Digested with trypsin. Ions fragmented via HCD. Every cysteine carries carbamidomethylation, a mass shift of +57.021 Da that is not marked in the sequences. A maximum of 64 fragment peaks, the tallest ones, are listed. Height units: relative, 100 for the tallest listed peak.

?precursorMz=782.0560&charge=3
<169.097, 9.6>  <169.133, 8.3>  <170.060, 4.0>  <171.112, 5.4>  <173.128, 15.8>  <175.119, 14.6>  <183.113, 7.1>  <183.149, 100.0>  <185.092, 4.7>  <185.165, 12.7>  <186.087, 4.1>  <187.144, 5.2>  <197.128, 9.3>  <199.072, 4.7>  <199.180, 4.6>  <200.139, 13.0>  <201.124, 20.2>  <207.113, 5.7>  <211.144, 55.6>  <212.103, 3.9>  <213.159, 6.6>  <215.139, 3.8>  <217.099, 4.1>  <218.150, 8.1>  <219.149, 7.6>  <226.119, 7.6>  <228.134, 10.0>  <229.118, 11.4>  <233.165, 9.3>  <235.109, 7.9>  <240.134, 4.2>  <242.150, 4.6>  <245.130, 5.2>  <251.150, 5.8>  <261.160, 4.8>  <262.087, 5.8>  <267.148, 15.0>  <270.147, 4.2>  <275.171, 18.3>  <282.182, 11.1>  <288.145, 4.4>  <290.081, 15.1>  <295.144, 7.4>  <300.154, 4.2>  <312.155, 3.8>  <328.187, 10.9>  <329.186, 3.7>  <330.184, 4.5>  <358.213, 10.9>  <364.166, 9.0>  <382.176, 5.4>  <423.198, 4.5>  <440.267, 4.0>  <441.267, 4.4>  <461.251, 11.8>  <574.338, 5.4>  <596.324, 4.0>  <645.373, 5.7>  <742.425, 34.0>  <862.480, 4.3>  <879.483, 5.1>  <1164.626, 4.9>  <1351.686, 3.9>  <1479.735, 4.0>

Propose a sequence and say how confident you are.
PIFFSLCEWGDLHPALWGAK
ID confidence: 99%

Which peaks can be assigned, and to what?
mz,ion
218.150,y2
275.171,y3
461.251,y4
574.338,y5
645.373,y6
742.425,y7
879.483,y8
1164.626,y11
1479.735,y13
211.144,b2
358.213,b3
200.139,y2-H2O
201.124,y2-NH3
183.149,a2
169.097,internal PA
207.113,internal FS-CO
217.099,internal FS-H2O
229.118,internal DL
233.165,internal IF-CO
235.109,internal FS
251.150,internal LH
261.160,internal IF
262.087,internal CE-CO
267.148,internal FF-CO
282.182,internal PAL
290.081,internal CE
295.144,internal FF
364.166,internal FFS-H2O
382.176,internal FFS
423.198,internal GDLH
596.324,internal PALWGA

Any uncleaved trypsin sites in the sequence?
No missed sites.

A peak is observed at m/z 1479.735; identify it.
That peak, m/z 1479.735, is y13: the last 13 residues (EWGDLHPALWGAK), charge 1+.